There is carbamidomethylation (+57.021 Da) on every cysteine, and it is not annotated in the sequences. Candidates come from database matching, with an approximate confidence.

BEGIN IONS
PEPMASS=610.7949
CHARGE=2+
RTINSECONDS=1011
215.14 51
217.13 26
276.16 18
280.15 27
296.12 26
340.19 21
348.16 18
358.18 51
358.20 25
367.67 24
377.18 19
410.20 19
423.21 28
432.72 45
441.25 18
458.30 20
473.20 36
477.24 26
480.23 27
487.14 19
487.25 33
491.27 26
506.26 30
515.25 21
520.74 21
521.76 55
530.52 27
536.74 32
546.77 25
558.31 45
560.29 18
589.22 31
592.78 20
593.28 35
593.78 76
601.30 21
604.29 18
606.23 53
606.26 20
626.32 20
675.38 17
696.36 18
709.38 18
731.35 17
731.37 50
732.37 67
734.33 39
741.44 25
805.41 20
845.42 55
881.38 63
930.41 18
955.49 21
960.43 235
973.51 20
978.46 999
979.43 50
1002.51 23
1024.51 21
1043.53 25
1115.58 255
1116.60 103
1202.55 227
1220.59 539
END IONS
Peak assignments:
y5+	606.23
y6+	734.33
y6++	367.67
y7+	881.38
y8+	978.46
b3+	340.19
b4+	487.25
b7++	423.21
b8+	973.51
y4-H2O+	473.20
y5-NH3+	589.22
y8-H2O+	960.43
b8-H2O+	955.49
a2+	215.14
prec+	1220.59
Candidate: EIPFKDDKND, 0.98
PTMs: none | Precursor error: +2.6 ppm | Source protein: CcoQ, cytochrome c oxidase, cbb3-type, CcoQ subunit (ccoQ, Q57EZ9) | Measured neutral mass: 1219.575 Da | Residues whose order the peaks leave open: E1-I2, N9-D10

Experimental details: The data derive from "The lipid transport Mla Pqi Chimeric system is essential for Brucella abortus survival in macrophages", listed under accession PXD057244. The sample derives from Brucella abortus. Experimental condition: material: cell lysate; extract: Strep-tag affinity pull-down of MpcA (MagStrep XT beads). Proteins were subjected to digestion with trypsin. The spectra were recorded on timsTOF Pro.